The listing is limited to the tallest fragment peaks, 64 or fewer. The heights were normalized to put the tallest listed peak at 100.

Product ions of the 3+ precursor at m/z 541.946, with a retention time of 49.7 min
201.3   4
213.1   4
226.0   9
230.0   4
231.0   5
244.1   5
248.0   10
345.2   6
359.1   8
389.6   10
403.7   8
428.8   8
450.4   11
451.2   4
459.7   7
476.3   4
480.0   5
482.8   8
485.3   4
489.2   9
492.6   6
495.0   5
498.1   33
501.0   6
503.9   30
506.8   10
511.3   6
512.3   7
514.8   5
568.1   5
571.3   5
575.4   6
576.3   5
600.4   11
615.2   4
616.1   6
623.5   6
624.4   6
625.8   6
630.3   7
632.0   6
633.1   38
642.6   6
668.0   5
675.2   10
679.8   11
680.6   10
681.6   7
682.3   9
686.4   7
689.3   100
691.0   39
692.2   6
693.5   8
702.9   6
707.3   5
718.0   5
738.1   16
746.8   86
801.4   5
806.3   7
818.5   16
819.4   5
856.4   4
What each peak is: 248.0 = y2 +DN | 818.5 = y7 | 633.1 = y11 2+ | 691.0 = y12 2+ +D | 503.9 = y13 3+ +K | 244.1 = b2 +DK | 359.1 = b3 +D | 707.3 = b6 +GKY | 806.3 = b7 +V | 511.3 = b9 2+ +SK | 746.8 = b13 2+ | 498.1 = b13 3+ | 230.0 = y2-H2O | 450.4 = y8-H2O 2+ | 226.0 = b2-H2O | 679.8 = b12-H2O 2+ | 403.7 = b7 2+ or y10 3+ | 689.3 = b12 2+ or b6-H2O | 819.4 = y7 13C
Interpretation: DKDGKYVSKELIDN [high, 99%]
Modifications: none
Molecular formula: C70H114N18O26
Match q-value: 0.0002
Protein: Phosphoglycerate mutase (gpm1, P36623)
Location: 198-211
Organism: Schizosaccharomyces pombe
Order not shown by the fragments: G4-Y6, S8-K9, E10-I12

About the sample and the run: Species of origin: Schizosaccharomyces pombe OY26. Proteolysis was carried out with Asp-N. The spectra come from LTQ Orbitrap Elite, and fragmentation was by CID. Fragment tolerance: 0.5 m/z.